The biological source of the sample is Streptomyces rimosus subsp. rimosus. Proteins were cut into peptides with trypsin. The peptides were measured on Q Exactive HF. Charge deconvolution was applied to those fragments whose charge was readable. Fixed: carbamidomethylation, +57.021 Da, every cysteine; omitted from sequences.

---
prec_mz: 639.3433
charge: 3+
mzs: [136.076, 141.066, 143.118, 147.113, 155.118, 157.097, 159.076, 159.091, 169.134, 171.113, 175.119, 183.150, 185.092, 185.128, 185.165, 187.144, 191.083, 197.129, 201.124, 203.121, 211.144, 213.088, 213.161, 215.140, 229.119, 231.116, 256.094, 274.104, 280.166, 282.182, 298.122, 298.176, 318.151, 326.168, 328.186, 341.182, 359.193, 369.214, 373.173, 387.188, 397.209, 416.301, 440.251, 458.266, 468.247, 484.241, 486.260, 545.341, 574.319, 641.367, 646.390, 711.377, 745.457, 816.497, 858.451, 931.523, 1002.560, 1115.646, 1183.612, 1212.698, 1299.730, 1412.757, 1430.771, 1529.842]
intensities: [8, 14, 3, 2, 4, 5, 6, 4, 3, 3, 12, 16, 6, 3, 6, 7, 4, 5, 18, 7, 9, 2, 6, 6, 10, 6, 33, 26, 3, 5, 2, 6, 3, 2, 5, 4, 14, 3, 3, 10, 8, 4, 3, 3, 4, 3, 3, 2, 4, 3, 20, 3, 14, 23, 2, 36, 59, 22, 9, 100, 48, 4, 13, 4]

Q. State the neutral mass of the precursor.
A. It is 1915.008 Da, since (m/z − 1.00728) × 3 gives that value.

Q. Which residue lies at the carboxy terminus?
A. Residue: arginine (R).

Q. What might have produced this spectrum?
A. GTDIVMSPLADAVTELKR - 99%

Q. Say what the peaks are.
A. 141.07 b2-H2O, 143.12 internal-AV-CO, 157.10 internal-SP-CO, 159.08 b2, 171.11 internal-AV, 175.12 y1, 183.15 internal-PL-CO, 185.09 internal-SP, 185.13 internal-LA, 185.17 internal-IV-CO, 201.12 internal-VT, 203.12 internal-VM-CO, 211.14 internal-PL, 213.16 internal-IV, 229.12 internal-DI, 231.12 internal-VM, 256.09 b3-H2O, 274.10 b3, 280.17 internal-SPL-H2O, 282.18 internal-PLA, 298.18 internal-SPL, 318.15 internal-VMS, 328.19 internal-DIV, 359.19 a4, 369.21 internal-SPLA, 387.19 b4, 397.21 internal-PLAD, 416.30 y3, 468.25 b5-H2O, 486.26 b5, 545.34 y4, 641.37 y12-H2O++, 646.39 y5, 745.46 y6, 816.50 y7, 931.52 y8, 1002.56 y9, 1115.65 y10, 1212.70 y11, 1299.73 y12, 1412.76 y13-H2O, 1430.77 y13, 1529.84 y14

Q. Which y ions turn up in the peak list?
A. y1, y3, y4, y5, y6, y7, y8, y9, y10, y11, y12, y13 and y14.

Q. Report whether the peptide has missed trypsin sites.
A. 1 missed: after K17.

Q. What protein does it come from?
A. ATP-dependent 6-phosphofructokinase (pfp, A0ABY3YYY4), residues 311 to 328.